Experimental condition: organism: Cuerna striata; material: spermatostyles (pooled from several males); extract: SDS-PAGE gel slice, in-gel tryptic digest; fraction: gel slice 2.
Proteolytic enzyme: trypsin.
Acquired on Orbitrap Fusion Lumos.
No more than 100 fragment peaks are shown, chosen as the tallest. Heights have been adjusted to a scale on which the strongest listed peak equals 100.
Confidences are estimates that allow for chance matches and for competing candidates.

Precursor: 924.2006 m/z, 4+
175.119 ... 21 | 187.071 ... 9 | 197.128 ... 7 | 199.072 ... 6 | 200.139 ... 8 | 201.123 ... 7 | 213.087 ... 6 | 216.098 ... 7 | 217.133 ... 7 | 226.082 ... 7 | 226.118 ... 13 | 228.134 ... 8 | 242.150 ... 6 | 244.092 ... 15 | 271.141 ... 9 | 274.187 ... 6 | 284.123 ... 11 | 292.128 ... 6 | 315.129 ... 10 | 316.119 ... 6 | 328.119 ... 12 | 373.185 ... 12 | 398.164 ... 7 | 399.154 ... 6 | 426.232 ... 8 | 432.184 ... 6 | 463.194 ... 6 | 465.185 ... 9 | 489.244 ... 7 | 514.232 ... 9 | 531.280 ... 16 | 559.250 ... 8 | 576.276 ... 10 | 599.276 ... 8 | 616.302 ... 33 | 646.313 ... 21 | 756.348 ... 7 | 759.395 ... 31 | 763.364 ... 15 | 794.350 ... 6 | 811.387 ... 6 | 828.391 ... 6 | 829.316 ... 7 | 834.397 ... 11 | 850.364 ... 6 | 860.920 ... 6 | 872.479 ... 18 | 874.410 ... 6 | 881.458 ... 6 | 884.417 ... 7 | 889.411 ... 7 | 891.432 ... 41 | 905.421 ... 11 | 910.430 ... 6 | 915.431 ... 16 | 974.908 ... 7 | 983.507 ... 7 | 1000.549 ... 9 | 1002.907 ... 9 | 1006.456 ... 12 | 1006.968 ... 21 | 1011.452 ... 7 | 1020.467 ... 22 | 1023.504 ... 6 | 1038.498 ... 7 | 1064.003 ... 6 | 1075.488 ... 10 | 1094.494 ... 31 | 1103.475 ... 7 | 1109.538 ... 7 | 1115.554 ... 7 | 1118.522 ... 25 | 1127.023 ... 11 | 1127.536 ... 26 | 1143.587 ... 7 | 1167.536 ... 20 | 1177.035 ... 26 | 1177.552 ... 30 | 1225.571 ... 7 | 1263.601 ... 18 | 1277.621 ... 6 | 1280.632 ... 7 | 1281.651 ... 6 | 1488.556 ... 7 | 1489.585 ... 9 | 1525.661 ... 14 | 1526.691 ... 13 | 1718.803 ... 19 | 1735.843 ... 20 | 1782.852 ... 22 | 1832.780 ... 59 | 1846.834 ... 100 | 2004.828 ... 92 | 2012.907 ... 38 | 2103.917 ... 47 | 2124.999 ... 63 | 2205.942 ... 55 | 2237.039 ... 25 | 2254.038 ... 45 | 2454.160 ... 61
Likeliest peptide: VGNVSFDMPQPGEMVLEKPYSESTAQLIDQEVR
Confidence in the match: 0.90
Runners-up: nothing close
PTMs: none; Theoretical neutral mass: 3692.7702 Da; Explained intensity: 12%; Bond coverage: 11 of 32; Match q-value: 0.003; Source protein: AAA+ ATPase domain-containing protein (g.14265, A0A1B6FTN4); Neutral mass: 3692.773 Da; Stretches of unproven order: V1-N3, V4-M8, P9-Q10, P11-K18, P19-A25, Q30-E31
Assignments:
  759.395 y6
  175.119 y1
  646.313 y5
  1735.843 y15
  1718.803 y15-NH3
  872.479 y7
  531.280 y4
  1075.488 b10
  271.141 b3
  1000.549 y8
  983.507 y8-NH3
  811.387 y14-NH3^2+
  850.364 b8
  274.187 y2